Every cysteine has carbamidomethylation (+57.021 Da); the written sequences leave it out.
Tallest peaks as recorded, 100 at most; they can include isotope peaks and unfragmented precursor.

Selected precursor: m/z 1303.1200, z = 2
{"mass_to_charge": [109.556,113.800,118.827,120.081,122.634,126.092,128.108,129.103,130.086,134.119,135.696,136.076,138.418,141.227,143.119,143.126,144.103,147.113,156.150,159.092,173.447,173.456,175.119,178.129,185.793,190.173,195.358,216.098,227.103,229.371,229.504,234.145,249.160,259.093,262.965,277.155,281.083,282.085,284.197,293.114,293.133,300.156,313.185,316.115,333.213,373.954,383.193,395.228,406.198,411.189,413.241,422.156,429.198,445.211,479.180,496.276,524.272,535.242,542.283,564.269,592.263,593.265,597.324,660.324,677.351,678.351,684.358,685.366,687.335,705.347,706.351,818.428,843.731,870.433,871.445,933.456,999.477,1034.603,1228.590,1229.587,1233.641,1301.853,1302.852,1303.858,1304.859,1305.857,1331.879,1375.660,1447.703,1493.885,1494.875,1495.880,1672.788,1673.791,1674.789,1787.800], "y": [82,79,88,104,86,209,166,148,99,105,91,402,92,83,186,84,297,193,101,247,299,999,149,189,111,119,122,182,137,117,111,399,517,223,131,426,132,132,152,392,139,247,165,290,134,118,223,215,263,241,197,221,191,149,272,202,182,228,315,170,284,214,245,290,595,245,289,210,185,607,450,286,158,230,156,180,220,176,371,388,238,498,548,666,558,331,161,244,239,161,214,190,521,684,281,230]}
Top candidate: LYEEGLIDPEAFTQEWSTYVSK (99%)
PTMs: none
Chemical formula: C120H173N25O40
Precursor error: -0.7 ppm
Backbone bonds with an ion: 17 of 21
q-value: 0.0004
Neutral mass: 2604.225 Da
Residues the ladder does not order: L1-Y2, P9-A11, T13-Q14
Annotated peaks:
- 1673.79: y14 13C
- 705.35: b6
- 677.35: a6
- 1672.79: y14
- 249.16: a2
- 706.35: b6 13C
- 277.16: b2
- 136.08: immonium Y
- 234.15: y2
- 1229.59: y10 13C
- 1228.59: y10
- 316.12: internal EEG
- 684.36: y6
- 818.43: b7
- 592.26: b5
- 1674.79: y14 13C2
- 479.18: internal YEEG
- 406.20: b3
- 159.09: immonium W
- 300.16: internal EGL
- 678.35: a6 13C
- 597.32: y5
- 1375.66: y11
- 870.43: y7
- 1787.80: y15
- 535.24: b4
- 422.16: internal YEE
- 999.48: y8
- 593.27: b5 13C
- 685.37: y6 13C
- 496.28: y4
- 413.24: internal EGLI
- 147.11: y1
- 429.20: internal EEGL
- 687.34: b6-H2O
- 933.46: b8
- 564.27: a5
- 284.20: internal GLI
- 445.21: internal PEAF
- 129.10: y1-H2O
- 333.21: y3
- 120.08: immonium F
- 130.09: y1-NH3

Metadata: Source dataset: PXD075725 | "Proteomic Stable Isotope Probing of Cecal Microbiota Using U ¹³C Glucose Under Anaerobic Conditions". Digestion of the proteins employed trypsin. Fragmentation was carried out by HCD, with Orbitrap Fusion Lumos as the instrument.